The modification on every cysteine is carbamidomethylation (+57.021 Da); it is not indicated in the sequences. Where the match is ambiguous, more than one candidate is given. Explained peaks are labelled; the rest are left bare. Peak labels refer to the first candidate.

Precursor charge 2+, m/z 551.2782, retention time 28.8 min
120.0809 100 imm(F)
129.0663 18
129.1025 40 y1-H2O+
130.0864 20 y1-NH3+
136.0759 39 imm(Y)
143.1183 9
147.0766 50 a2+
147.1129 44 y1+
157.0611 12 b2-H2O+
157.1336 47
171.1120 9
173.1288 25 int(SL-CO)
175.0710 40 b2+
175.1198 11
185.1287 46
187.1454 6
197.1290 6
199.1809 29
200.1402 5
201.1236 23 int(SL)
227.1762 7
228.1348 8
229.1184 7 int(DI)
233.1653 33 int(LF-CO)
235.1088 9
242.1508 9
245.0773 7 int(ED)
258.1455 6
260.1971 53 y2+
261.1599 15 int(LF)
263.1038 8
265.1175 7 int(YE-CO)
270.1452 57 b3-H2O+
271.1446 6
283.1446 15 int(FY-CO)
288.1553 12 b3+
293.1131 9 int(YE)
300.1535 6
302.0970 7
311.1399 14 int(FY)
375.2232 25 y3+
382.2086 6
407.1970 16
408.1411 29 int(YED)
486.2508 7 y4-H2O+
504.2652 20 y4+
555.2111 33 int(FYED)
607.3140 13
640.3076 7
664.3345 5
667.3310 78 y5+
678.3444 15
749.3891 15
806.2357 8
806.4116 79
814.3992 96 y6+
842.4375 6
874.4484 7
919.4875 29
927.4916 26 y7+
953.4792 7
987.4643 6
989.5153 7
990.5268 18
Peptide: SSLFYEDIK
Assignment confidence: confident, 99%
Not ruled out: none
Mods: none | Calculated monoisotopic mass: 1100.5390 Da | Matched intensity: 65% | Bonds covered: 7 of 8 | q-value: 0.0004 | Precursor neutral mass: 1100.542 Da

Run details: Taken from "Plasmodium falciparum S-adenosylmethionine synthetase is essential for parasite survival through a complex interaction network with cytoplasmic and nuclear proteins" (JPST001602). For digestion, trypsin was used. Acquired with HCD fragmentation.